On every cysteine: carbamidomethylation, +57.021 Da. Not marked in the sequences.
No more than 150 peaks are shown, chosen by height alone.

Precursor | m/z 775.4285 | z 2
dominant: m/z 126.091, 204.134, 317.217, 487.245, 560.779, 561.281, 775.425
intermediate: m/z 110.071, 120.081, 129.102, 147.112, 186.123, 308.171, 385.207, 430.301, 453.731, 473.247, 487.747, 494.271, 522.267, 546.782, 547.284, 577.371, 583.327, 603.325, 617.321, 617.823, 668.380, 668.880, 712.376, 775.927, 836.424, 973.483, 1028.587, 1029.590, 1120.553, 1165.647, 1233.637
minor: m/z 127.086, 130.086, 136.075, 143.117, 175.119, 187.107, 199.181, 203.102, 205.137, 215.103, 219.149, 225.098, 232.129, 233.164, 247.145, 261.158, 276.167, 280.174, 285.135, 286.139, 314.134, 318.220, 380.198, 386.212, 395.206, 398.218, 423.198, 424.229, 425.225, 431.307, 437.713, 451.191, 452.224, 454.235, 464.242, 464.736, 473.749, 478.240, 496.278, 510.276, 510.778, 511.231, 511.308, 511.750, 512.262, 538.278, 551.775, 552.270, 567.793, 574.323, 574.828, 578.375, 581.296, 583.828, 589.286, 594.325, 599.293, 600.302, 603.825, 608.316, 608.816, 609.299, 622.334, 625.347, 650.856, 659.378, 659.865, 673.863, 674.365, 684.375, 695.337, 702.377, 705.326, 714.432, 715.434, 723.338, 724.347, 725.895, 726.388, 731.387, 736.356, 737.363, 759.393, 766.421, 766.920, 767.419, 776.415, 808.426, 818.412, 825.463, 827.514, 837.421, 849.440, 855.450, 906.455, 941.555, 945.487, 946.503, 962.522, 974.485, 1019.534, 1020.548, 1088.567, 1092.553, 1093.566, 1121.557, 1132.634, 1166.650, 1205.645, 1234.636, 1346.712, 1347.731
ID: VDK[+42.0106]HSNLHFIIGK, confident, 99%
PTMs: acetylation on K3 | Molecular formula: C71H112N20O19 | Precursor error: +0.8 ppm | Bonds covered: 12 of 12 | From protein: Large ribosomal subunit protein uL1 (rplA, P48950)
Peaks accounted for: y1 at 147.112; y2 at 204.134; y3 at 317.217; y4 at 430.301; y5 at 577.371; y6 at 714.432; y7 at 827.514; y8 at 941.555; y9 at 1028.587; y10 at 1165.647; y10^2 at 583.327; y11^2 at 668.380; y12^2 at 725.895; b2 at 215.103; b3 at 385.207; b4 at 522.267; b5 at 609.299; b6 at 723.338; b7 at 836.424; b8 at 973.483; b8^2 at 487.245; b9 at 1120.553; b9^2 at 560.779; b10 at 1233.637; b10^2 at 617.321; b11 at 1346.712; b11^2 at 673.863; b12^2 at 702.377; y1-H2O at 129.102; y1-NH3 at 130.086; y2-H2O at 186.123; y10-H2O^2 at 574.323; y11-H2O^2 at 659.378; y11-NH3^2 at 659.865; b6-H2O at 705.326; b7-H2O at 818.412; b8-H2O^2 at 478.240; b9-H2O^2 at 551.775; b10-H2O^2 at 608.316; a2 at 187.107; a4 at 494.271; a7 at 808.426; a8 at 945.487; a9 at 1092.553; a10 at 1205.645; prec-H2O^2 at 766.421; prec-NH3^2 at 766.920; prec^2 at 775.425; int(HS) at 225.098; int(FI-CO) at 233.164; int(FI) at 261.158; int(K[+42.0106]H-CO) at 280.174; int(HF) at 285.135; int(DK[+42.0106]) at 286.139; int(K[+42.0106]H) at 308.171; int(K[+42.0106]HS) at 395.206; int(LHF) at 398.218; int(DK[+42.0106]H) at 423.198; int(HSNL) at 452.224; int(NLHF) at 512.262; Imm-H at 110.071; Imm-F at 120.081; Imm-K(ac)-NH3 at 126.091; Imm-K(ac) at 143.117; y2+i at 205.137; y3+i at 318.220; b3+i at 386.212; y4+i at 431.307; b8^2+i at 487.747; b9^2+i at 561.281; y10-H2O^2+i at 574.828; y5+i at 578.375; y10^2+i at 583.828; b10-H2O^2+i at 608.816; b10^2+i at 617.823; y11^2+i at 668.880; b11^2+i at 674.365; y6+i at 715.434; b6+i at 724.347; prec-NH3^2+i at 767.419; prec^2+i at 775.927; b7+i at 837.421; b8+i at 974.485; y9+i at 1029.590; a9+i at 1093.566; b9+i at 1121.557; y10+i at 1166.650; b10+i at 1234.636

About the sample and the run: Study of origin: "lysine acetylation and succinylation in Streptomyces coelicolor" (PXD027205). The sample analysed here came from Streptomyces coelicolor. For digestion, trypsin was used. Instrument = Q Exactive HF-X; fragmentation = HCD.